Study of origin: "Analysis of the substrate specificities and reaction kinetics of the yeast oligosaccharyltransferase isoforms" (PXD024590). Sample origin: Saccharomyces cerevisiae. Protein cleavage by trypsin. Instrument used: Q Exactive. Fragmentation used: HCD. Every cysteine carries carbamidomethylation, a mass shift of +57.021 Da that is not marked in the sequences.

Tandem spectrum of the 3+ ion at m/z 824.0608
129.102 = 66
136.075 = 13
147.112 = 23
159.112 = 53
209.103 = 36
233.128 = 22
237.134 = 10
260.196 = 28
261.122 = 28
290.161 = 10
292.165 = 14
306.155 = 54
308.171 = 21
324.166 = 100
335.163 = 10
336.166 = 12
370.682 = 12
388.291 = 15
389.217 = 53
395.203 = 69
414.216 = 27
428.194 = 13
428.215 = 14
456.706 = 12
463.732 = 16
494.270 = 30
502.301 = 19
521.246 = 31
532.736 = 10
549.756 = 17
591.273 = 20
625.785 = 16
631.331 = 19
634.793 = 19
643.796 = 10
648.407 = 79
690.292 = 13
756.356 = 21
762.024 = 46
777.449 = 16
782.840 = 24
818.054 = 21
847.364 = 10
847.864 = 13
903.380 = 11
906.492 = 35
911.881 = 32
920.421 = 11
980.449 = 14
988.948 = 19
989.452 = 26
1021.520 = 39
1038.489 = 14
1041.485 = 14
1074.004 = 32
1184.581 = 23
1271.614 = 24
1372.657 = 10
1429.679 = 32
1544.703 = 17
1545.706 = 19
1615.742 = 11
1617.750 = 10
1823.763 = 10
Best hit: SVHAVHSHADGTSYDEEPYKIK
Conf.: 0.99
Modifications: none | Elemental formula: C108H160N30O37 | Monoisotopic mass: 2469.1561 Da | Matched intensity: 87% | Bonds covered: 18 of 21 | Protein's organism: Saccharomyces cerevisiae | Measured neutral mass: 2469.161 Da | Order not shown by the fragments: S1-V2, S7-H8, P18-Y19
Fragment ions: 129.102 -> y1-H2O, 136.075 -> immonium Y, 147.112 -> y1, 159.112 -> a2, 209.103 -> internal-HA, 233.128 -> internal-PY-CO, 237.134 -> internal-VH, 260.196 -> y2, 261.122 -> internal-PY, 292.165 -> internal-YK, 306.155 -> b3-H2O, 308.171 -> internal-VHA, 324.166 -> b3, 388.291 -> y3, 389.217 -> internal-PYK, 395.203 -> b4, 428.215 -> b8++, 463.732 -> b9++, 494.270 -> b5, 502.301 -> internal-PYKI, 521.246 -> b10++, 549.756 -> b11++, 591.273 -> b12-H2O++, 631.331 -> b6, 634.793 -> b13-H2O++, 643.796 -> b13++, 648.407 -> y5, 762.024 -> y20+++, 777.449 -> y6, 782.840 -> b15++, 818.054 -> precursor-H2O+++, 847.364 -> b16++, 847.864 -> b16++ isotope, 906.492 -> y7, 911.881 -> b17++, 920.421 -> y16++, 988.948 -> y17++, 989.452 -> y17++ isotope, 1021.520 -> y8, 1038.489 -> y18++, 1041.485 -> b10, 1074.004 -> y19++, 1184.581 -> y9, 1271.614 -> y10, 1372.657 -> y11, 1429.679 -> y12, 1544.703 -> y13, 1545.706 -> y13 isotope, 1615.742 -> y14